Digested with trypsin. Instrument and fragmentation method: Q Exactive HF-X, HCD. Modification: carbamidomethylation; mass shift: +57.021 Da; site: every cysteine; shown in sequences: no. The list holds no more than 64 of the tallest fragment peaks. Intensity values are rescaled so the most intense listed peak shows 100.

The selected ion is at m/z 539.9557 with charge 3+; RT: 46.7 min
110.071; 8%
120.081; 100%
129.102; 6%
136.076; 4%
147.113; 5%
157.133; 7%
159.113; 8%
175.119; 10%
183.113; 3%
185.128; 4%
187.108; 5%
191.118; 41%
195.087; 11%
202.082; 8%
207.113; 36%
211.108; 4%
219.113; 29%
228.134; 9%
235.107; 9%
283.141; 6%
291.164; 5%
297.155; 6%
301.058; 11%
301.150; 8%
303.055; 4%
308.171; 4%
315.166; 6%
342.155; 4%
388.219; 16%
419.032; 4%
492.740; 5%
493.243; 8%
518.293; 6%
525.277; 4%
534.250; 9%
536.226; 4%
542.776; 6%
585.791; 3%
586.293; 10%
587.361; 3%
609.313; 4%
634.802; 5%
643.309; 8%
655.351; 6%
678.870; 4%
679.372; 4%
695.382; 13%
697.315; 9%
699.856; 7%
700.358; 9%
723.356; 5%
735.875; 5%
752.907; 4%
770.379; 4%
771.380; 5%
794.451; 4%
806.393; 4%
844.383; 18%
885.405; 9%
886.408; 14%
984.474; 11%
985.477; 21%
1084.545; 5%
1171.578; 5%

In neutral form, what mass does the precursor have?
By the relation M = (m/z − 1.00728) × 3, M is 1616.845 Da.

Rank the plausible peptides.
GHFGPLNTVAVHPSGK (firm, 99%)

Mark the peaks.
120.081 imm(F), 388.219 y4, 695.382 y7, 195.087 b2, 110.071 imm(H), 129.102 y1-H2O, 297.155 internal NTV-H2O, 315.166 internal NTV, 187.108 y2-NH3, 147.113 y1, 291.164 y3, 723.356 b7, 609.313 b6, 342.155 b3, 308.171 internal AVH, 525.277 y5, 806.393 b8-H2O, 794.451 y8

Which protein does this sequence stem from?
Eukaryotic translation initiation factor 3 subunit I (TIF34, A0A0F7SN73), residues 285 to 300.

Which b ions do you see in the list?
b2, b3, b6 and b7.

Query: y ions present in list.
y1, y3, y4, y5, y7 and y8.